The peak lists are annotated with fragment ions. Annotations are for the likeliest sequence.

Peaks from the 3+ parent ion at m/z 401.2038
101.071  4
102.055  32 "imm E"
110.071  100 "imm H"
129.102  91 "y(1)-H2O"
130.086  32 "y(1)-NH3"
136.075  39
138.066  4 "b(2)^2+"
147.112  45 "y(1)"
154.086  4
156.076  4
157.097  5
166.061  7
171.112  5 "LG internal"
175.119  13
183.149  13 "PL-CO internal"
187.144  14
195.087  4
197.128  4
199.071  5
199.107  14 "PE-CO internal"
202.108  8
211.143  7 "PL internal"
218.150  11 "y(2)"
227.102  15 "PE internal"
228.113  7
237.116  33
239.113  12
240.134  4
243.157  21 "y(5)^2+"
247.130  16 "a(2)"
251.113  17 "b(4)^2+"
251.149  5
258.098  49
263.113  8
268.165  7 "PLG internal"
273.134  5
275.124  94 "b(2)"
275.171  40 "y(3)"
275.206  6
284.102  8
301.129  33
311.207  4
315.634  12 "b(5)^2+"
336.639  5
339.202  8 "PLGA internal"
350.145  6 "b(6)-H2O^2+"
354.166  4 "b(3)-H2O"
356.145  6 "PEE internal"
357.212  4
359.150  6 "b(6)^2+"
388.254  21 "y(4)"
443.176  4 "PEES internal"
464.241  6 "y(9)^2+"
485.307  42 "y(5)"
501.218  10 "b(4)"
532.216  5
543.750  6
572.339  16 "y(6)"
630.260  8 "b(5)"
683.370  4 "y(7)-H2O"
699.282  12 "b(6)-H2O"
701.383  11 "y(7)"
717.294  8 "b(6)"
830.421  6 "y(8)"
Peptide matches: {"HHPEESPLGAK": "high, 99%"}
Chemical formula: C52H80N16O17
Monoisotopic mass: 1200.5887 Da
Mass error: +0.7 ppm
Explained intensity: 71%
Protein: SMC5-SMC6 complex localization factor protein 2 (SLF2, Q8IX21)
Protein positions: 225-235
Organism: Homo sapiens
Observed mass: 1200.590 Da

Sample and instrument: Sample source (organism): Homo sapiens. The sample: method: strong cation exchange fractionation; extract: strong cation exchange peptide fraction; fraction: SCX fraction X. The digesting enzyme was trypsin. Fragmented using HCD.